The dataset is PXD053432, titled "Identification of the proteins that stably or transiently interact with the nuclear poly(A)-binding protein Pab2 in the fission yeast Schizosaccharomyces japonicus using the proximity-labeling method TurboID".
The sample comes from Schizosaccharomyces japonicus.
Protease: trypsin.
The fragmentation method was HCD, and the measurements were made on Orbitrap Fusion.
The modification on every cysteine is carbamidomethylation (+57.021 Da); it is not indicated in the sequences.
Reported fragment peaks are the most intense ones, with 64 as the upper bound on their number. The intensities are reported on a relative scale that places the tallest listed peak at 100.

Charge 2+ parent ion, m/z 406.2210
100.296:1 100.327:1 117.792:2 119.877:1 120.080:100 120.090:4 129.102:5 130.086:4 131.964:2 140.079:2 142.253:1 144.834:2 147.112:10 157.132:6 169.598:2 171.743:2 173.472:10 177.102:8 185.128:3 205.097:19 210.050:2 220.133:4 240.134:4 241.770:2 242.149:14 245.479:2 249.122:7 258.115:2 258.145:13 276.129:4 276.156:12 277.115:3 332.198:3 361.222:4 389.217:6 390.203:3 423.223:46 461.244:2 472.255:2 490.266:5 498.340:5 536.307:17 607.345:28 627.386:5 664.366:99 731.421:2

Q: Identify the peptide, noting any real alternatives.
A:
* FGAIFEK, very high

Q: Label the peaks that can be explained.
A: immonium F = 120.080 | y6 = 664.366 | y3 = 423.223 | y5 = 607.345 | b2 = 205.097 | y4 = 536.307 | int GAI = 242.149 | y2-H2O = 258.145 | y2 = 276.156 | y1 = 147.112 | a2 = 177.102 | int AI-CO = 157.132 | b4 = 389.217 | y1-H2O = 129.102 | a4 = 361.222 | y1-NH3 = 130.086 | int AIF = 332.198 | int AI = 185.128 | int IFE = 390.203

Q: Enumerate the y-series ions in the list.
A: y1, y2, y3, y4, y5 and y6.

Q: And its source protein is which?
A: Zinc finger protein Cps3 (cps3, B6JY76), residues 423 to 429.